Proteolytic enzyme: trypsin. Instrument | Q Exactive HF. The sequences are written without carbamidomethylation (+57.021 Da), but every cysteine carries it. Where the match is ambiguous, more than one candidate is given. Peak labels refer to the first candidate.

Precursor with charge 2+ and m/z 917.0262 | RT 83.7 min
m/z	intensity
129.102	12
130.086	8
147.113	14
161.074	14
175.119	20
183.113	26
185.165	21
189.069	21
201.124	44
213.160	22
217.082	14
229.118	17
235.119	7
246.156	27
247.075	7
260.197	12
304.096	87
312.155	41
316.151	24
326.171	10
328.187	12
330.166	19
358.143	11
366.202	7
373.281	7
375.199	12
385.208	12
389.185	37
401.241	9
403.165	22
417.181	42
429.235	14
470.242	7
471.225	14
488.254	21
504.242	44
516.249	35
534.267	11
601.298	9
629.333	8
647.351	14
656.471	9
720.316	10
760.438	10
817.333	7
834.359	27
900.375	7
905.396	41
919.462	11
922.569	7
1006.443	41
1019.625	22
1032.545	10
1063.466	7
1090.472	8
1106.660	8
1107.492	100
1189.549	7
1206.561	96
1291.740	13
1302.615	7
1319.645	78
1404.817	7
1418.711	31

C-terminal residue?
Lysine, written K.

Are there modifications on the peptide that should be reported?
Modifications to report: none.

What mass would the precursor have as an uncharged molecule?
Evaluating 2 × (m/z − 1.00728) gives 1832.038 Da.

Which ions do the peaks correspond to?
y1 +K: 147.113
y2 +L: 260.197
y3 +L: 373.281
y6 +GLI: 656.471
y8 +HE: 922.569
y9 +P: 1019.625
y10 +S: 1106.660
y12 +NA: 1291.740
y13 +L: 1404.817
b2 +IS: 201.124
b3 +E: 330.166
b4 +V: 429.235
y1-H2O: 129.102
y1-NH3: 130.086
b2-H2O: 183.113
b3-H2O: 312.155
a4: 401.241

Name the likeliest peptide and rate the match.
ISEVLNASPHEGLILLK
Conf.: almost certain, 99%
Probably mixed in: GMDIVIVTTANTDEEAR [z=2] - y1 175.119, b2 189.069, y2 246.156, b3 304.096, y3 375.199, b4 417.181, y4 504.242, b5 516.249, b6 629.333, y6 720.316, y7 834.359, y8 905.396, y9 1006.443, y10 1107.492, y11 1206.561, y12 1319.645, y13 1418.711